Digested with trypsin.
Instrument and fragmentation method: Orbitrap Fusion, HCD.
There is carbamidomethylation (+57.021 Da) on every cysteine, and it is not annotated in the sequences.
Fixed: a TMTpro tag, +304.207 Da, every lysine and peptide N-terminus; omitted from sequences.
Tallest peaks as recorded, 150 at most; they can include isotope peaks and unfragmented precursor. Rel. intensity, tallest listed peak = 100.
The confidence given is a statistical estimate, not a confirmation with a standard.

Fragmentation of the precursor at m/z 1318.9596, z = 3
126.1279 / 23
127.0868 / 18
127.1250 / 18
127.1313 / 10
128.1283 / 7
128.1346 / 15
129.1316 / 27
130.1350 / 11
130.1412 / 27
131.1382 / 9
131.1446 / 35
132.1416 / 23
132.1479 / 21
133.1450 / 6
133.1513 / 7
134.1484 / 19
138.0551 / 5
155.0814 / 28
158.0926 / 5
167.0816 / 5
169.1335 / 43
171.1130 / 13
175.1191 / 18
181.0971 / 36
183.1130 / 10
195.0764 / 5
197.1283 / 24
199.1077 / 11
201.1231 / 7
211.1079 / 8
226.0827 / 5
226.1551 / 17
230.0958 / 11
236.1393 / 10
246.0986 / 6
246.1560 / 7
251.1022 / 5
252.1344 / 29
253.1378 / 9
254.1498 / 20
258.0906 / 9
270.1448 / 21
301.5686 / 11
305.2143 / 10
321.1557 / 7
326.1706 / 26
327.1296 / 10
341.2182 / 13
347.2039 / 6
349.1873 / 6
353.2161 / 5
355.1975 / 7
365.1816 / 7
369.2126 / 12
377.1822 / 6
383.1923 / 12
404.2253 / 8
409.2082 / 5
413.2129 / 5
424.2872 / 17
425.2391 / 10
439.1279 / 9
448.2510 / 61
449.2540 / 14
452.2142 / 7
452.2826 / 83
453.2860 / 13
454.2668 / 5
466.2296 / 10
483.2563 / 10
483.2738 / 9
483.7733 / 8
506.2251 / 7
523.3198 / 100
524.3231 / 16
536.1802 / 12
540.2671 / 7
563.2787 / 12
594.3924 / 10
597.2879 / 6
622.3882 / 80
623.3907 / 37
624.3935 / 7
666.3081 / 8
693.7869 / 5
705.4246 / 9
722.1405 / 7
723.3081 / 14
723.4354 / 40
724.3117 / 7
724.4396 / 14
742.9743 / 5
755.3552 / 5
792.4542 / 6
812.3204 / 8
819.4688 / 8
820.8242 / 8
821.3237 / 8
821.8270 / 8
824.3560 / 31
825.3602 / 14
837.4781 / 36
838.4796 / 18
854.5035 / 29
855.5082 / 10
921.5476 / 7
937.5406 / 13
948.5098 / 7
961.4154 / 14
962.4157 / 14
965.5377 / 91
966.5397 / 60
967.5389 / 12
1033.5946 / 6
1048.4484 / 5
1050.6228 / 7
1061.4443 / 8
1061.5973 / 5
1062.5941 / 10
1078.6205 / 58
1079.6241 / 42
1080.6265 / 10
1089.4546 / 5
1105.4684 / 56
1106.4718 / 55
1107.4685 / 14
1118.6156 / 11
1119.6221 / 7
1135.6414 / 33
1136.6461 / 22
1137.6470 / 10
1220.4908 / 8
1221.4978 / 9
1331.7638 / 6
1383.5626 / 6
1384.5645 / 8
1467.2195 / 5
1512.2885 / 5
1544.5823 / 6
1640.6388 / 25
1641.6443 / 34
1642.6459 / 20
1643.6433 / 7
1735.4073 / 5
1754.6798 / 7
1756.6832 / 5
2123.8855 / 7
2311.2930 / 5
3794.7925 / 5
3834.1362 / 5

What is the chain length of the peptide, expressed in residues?
The peptide has 34 residues.

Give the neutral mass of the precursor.
Result 3953.857 Da; calc: (m/z − 1.00728) × 3.

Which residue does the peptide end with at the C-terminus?
Arginine, symbol R.

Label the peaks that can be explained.
y1 +R = 175.1191 | y2 +A = 246.1560 | y3 +T = 347.2039 | y4 +T = 448.2510 | y5 +D = 563.2787 | y6 +C = 723.3081 | y7 +T = 824.3560 | y8 +H = 961.4154 | y9 +S = 1048.4484 | y10 +G = 1105.4684 | y11 +D = 1220.4908 | y12 +Y = 1383.5626 | y14 +PC = 1640.6388 | y14^2 = 820.8242 | y15 +N = 1754.6798 | b1 +F = 452.2826 | b2 +A = 523.3198 | b3 +V = 622.3882 | b4 +T = 723.4354 | b5 +N = 837.4781 | b6 +Q = 965.5377 | b7 +I = 1078.6205 | b8 +G = 1135.6414 | b10 +PV = 1331.7638 | y1-NH3 = 158.0926 | b4-H2O = 705.4246 | b5-H2O = 819.4688 | b6-NH3 = 948.5098 | b7-NH3 = 1061.5973 | b8-NH3 = 1118.6156 | a1 = 424.2872 | a3 = 594.3924 | a6 = 937.5406 | a7 = 1050.6228 | internal-GP-CO = 127.0868 | internal-GP = 155.0814 | internal-PV-CO = 169.1335 | internal-AV = 171.1130 | internal-PT-H2O = 181.0971 | internal-VT-H2O = 183.1130 | internal-PV = 197.1283 | internal-PT = 199.1077 | internal-VT = 201.1231 | internal-PC-CO = 230.0958 | internal-APT-H2O = 252.1344 | internal-GPV = 254.1498 | internal-PC = 258.0906 | internal-APT = 270.1448 | internal-PVE = 326.1706 | internal-PTAV = 369.2126 | internal-GPVE = 383.1923 | internal-NQIG = 413.2129 | internal-PVEV = 425.2391 | internal-CYD = 439.1279 | internal-PTAVN = 483.2563 | internal-PCYD = 536.1802 | internal-PVEVD = 540.2671 | whole tag = 305.2143 | reporter = 126.1279 | reporter = 127.1250 | reporter = 127.1313 | reporter = 128.1283 | reporter = 128.1346 | reporter = 129.1316 | reporter = 130.1350 | reporter = 130.1412 | reporter = 131.1382 | reporter = 131.1446 | reporter = 132.1416 | reporter = 132.1479 | reporter = 133.1450 | reporter = 133.1513 | reporter = 134.1484 | internal-APT-H2O+i = 253.1378 | y4+i = 449.2540 | b1+i = 453.2860 | b2+i = 524.3231 | b3+i = 623.3907 | b3+2i = 624.3935 | y6+i = 724.3117 | b4+i = 724.4396 | y14^2+i = 821.3237 | y14^2+2i = 821.8270 | y7+i = 825.3602 | b5+i = 838.4796 | y8+i = 962.4157 | b6+i = 966.5397 | b6+2i = 967.5389 | b7+i = 1079.6241 | b7+2i = 1080.6265 | y10+i = 1106.4718 | y10+2i = 1107.4685 | b8-NH3+i = 1119.6221 | b8+i = 1136.6461 | b8+2i = 1137.6470 | y11+i = 1221.4978 | y12+i = 1384.5645 | y14+i = 1641.6443 | y14+2i = 1642.6459 | y14+3i = 1643.6433

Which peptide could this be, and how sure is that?
FAVTNQIGPVEVDSAPTAVNPCYDGSHTCDTTAR, firm, 99%

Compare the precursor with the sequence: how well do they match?
Calculated m/z: 1318.9568; error: +2.1 ppm.

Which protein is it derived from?
Nidogen-2 (Nid2, B5DFC9), residues 758 to 791.

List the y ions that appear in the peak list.
y1, y2, y3, y4, y5, y6, y7, y8, y9, y10, y11, y12, y14 and y15.